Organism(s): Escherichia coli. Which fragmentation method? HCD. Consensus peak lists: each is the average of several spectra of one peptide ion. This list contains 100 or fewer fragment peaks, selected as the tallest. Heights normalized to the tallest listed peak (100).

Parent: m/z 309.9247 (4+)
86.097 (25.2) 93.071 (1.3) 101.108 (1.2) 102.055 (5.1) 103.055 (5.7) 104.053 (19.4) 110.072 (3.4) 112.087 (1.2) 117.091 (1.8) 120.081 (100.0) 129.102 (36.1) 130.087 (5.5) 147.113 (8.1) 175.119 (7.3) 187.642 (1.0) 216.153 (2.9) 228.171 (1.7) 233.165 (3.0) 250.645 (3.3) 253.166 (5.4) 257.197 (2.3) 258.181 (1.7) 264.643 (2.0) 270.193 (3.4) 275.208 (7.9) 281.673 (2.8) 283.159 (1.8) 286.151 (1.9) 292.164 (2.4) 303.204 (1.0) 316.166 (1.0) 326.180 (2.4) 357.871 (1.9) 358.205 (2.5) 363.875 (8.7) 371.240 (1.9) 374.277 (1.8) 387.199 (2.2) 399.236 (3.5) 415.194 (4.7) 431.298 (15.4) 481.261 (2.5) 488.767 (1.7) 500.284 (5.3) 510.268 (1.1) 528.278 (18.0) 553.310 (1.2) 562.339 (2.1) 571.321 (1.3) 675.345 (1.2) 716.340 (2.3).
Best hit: FLREEMGVKK
Confidence in the match: very high
Matched intensity: 83%; Taxon: Escherichia coli
Peak assignments:
  86.097 Imm-L/I
  101.108 Imm-K
  102.055 Imm-E
  104.053 Imm-M
  112.087 Imm-R-NH3
  120.081 Imm-F
  129.102 y1-H2O
  130.087 y1-NH3
  147.113 y1
  187.642 y3 2+
  216.153 y4 2+
  228.171 internal VK
  233.165 a2
  257.197 y2-H2O
  258.181 y2-NH3
  270.193 internal LR
  275.208 y2
  281.673 y5 2+
  286.151 internal RE
  326.180 y8 3+
  363.875 y9 3+
  374.277 y3
  399.236 internal LRE
  415.194 internal REE
  431.298 y4
  488.767 y8 2+
  528.278 internal LREE
  562.339 y5
  675.345 b5